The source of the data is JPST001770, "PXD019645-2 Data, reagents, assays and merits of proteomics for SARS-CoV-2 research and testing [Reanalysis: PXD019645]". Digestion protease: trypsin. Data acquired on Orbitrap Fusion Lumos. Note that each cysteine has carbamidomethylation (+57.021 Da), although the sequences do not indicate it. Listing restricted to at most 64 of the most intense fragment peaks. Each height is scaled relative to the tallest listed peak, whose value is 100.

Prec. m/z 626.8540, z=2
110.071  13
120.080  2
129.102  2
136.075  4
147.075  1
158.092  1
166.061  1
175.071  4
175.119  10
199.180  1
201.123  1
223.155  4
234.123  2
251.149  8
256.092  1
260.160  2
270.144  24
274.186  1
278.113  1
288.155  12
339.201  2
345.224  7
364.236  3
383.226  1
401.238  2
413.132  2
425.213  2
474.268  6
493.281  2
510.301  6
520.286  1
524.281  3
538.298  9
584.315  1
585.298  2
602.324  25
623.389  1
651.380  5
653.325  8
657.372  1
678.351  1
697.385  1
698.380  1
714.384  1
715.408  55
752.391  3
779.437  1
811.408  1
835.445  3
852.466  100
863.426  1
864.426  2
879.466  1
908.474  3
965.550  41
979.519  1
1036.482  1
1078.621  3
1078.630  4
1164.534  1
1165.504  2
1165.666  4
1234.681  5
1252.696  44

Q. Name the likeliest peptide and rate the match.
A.
  SSILHLQEAVR [high, 99%]

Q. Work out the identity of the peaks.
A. 852.466 = y7, 715.408 = y6, 1252.696 = prec, 965.550 = y8, 602.324 = y5, 270.144 = b3-H2O, 110.071 = imm(H), 288.155 = b3, 175.119 = y1, 538.298 = b5, 251.149 = internal LH, 345.224 = y3, 510.301 = a5, 474.268 = y4, 651.380 = b6, 1165.666 = y10, 223.155 = internal LH-CO, 175.071 = b2, 1078.630 = y9, 364.236 = internal ILH, 908.474 = b8, 835.445 = y7-NH3, 585.298 = y5-NH3, 401.238 = b4, 260.160 = a3, 201.123 = internal SI, 147.075 = a2, 274.186 = y2, 383.226 = b4-H2O, 520.286 = b5-H2O, 979.519 = b9, 584.315 = y5-H2O, 158.092 = y1-NH3, 779.437 = b7, 698.380 = y6-NH3, 623.389 = a6

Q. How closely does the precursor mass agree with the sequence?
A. Calculation gives m/z 626.8540, hence an error of -0.1 ppm.

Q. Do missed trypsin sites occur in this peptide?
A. The peptide contains none.

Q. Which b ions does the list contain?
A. b2, b3, b4, b5, b6, b7, b8 and b9.